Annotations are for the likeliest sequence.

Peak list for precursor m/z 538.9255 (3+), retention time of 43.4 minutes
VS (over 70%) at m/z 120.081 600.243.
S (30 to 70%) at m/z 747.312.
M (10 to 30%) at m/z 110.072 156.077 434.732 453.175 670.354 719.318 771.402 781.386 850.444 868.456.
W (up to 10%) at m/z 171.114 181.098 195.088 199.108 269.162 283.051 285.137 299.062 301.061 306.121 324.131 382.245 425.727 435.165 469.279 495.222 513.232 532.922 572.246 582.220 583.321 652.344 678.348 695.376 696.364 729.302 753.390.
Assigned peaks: y_1 +H (156.08); y_2 +L (269.16); y_3 +L (382.25); y_4 +S (469.28); y_5 +N (583.32); y_6 +S (670.35); y_7 +T (771.40); y_8 +P (868.46); y_8++ (434.73); b_2 +HG (195.09); b_3 +E (324.13); b_4 +E (453.18); b_5 +F (600.24); b_6 +F (747.31); y_6-H2O (652.34); y_7-H2O (753.39); y_8-H2O (850.44); y_8-H2O++ (425.73); b_3-H2O (306.12); b_4-H2O (435.17); b_6-H2O (729.30); a_5 (572.25); a_6 (719.32); precursor-H2O+++ (532.92); int(PT-CO) (171.11); int(PT-H2O) (181.10); int(PT) (199.11); H immonium (110.07); F immonium (120.08)
Potential peptides:
#1 HGEEFFPTSNSLLH, probability 99%
Modifications: none
Theoretical neutral mass: 1613.7474 Da
Backbone bonds with an ion: 12 of 13
Taxon: Homo sapiens

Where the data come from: Organism(s): Homo sapiens. The spectra were recorded with HCD fragmentation.